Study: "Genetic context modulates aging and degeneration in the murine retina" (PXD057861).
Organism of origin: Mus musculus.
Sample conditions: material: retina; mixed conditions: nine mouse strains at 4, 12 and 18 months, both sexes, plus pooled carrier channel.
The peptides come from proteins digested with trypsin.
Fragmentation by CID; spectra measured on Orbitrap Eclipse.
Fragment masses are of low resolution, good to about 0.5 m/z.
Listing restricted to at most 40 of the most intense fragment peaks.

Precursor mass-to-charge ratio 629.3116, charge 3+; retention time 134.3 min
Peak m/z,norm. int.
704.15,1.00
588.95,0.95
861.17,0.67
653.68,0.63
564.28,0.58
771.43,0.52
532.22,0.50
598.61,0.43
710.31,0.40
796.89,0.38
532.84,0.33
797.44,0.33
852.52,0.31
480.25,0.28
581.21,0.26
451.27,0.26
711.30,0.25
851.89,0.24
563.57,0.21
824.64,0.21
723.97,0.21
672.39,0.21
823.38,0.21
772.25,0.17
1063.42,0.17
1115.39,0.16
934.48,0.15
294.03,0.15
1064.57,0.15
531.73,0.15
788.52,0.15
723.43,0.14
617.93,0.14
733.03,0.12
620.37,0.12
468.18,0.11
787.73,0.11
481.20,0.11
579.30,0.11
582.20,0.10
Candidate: (tmtpro)-YGFVYELETGEQF [secure]
PTMs: a TMTpro tag on the N-terminus
Chemical formula: C83[13C]7H125N15[15N]2O27
Calculated monoisotopic mass: 1884.9106 Da
Explained intensity: 64%
Bonds covered: 10 of 12
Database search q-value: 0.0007
Source protein: Phosducin (Pdc, Q9QW08)
Residues whose order the peaks leave open: G2-F3, G10-E11
Fragment ions: 294.03 y2; 468.18 b1; 480.25 y4; 481.20 y4 isotope; 532.22 b6^2; 581.21 y5; 582.20 y5 isotope; 588.95 b7^2; 653.68 b8^2; 672.39 b3; 704.15 b9^2; 710.31 y6; 723.43 b10-18^2; 771.43 b4; 772.25 b4 isotope; 796.89 b11^2; 823.38 y7; 851.89 b12-18^2; 861.17 b12^2; 934.48 b5; 1063.42 b6; 1115.39 y9